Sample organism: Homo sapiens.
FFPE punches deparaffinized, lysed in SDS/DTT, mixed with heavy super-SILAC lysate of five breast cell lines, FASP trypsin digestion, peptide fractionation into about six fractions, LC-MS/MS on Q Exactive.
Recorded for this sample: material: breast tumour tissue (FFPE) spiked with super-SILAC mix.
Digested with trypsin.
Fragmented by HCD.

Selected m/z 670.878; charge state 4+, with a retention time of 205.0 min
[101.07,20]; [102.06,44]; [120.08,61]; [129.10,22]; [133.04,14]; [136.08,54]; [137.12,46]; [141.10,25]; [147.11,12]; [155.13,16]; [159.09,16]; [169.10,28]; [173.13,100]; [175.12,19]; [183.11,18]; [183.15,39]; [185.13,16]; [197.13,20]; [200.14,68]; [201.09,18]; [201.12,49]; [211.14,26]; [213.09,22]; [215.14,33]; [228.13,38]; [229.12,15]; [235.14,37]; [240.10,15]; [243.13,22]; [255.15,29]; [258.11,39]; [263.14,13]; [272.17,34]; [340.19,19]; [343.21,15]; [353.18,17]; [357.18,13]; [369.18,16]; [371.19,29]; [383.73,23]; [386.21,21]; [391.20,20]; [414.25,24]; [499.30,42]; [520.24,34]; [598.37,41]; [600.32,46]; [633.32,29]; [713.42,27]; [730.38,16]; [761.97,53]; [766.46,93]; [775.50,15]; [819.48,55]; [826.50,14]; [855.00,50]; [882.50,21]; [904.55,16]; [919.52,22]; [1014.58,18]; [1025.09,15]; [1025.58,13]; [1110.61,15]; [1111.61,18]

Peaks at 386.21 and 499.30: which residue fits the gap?
A gap of 113.09 fits leucine or isoleucine (L/I), residue mass 113.08.

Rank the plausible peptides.
YVQELPLEADGALRFVLPAVLNPR - 99%

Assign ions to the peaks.
175.12 [y1+] | 272.17 [y2+] | 386.21 [y3+] | 499.30 [y4+] | 598.37 [y5+] | 766.46 [y7+] | 383.73 [y7++] | 761.97 [y14++] | 819.48 [y15++] | 855.00 [y16++] | 919.52 [y17++] | 263.14 [b2+] | 391.20 [b3+] | 520.24 [b4+] | 633.32 [b5+] | 730.38 [b6+] | 255.15 [y2-NH3+] | 235.14 [a2+] | 340.19 [internal-ELP] | 353.18 [internal-QEL-H2O] | 357.18 [internal-VQE] | 371.19 [internal-QEL] | 101.07 [immonium Q] | 102.06 [immonium E] | 120.08 [immonium F] | 136.08 [immonium Y]

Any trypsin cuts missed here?
1 (after R14).

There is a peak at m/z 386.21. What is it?
m/z 386.21 is assigned as y3+, that is, the last 3 residues (NPR), charge 1+.

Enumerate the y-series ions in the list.
y1, y2, y3, y4, y5, y7, y14, y15, y16 and y17.